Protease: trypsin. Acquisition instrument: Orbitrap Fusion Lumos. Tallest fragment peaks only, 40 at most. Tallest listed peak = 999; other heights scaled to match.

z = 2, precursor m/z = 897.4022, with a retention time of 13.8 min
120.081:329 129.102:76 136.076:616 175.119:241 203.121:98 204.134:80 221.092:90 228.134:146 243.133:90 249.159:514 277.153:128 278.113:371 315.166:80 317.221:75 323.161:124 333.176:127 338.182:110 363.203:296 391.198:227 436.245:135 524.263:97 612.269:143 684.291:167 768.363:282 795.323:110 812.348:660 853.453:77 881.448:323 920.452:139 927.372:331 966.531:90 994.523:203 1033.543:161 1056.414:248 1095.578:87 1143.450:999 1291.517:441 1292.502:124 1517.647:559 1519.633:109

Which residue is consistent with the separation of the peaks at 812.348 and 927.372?
Gap: 115.024 | Match: aspartate (D) | Residue mass: 115.027

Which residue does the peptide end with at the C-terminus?
R, that is, arginine.

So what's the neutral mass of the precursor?
In daltons, 1792.790, from (m/z − 1.00728) × 2.

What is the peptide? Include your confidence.
1. IYGGLFSEDQC(+57.02)WYR, probability 99%

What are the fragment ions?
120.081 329 immonium F
129.102 76 unassigned
136.076 616 immonium Y
175.119 241 y1+
203.121 98 unassigned
204.134 80 unassigned
221.092 90 YG internal
228.134 146 GGL internal
243.133 90 unassigned
249.159 514 a2+
277.153 128 b2+
278.113 371 YGG internal
315.166 80 unassigned
317.221 75 unassigned
323.161 124 unassigned
333.176 127 unassigned
338.182 110 y2+
363.203 296 a4+
391.198 227 b4+
436.245 135 unassigned
524.263 97 y3+
612.269 143 unassigned
684.291 167 y4+
768.363 282 unassigned
795.323 110 y5-NH3+
812.348 660 y5+
853.453 77 unassigned
881.448 323 unassigned
920.452 139 unassigned
927.372 331 y6+
966.531 90 unassigned
994.523 203 unassigned
1033.543 161 unassigned
1056.414 248 y7+
1095.578 87 unassigned
1143.450 999 y8+
1291.517 441 unassigned
1292.502 124 unassigned
1517.647 559 y12+
1519.633 109 unassigned

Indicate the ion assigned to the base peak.
Peak m/z 1143.450 -> y8+: the last 8 residues (SEDQCWYR), charge 1+.

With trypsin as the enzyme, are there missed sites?
None present.

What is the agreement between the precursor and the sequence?
The error is +1.1 ppm relative to the theoretical m/z of 897.4012.

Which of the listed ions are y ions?
y1, y2, y3, y4, y5, y6, y7, y8 and y12.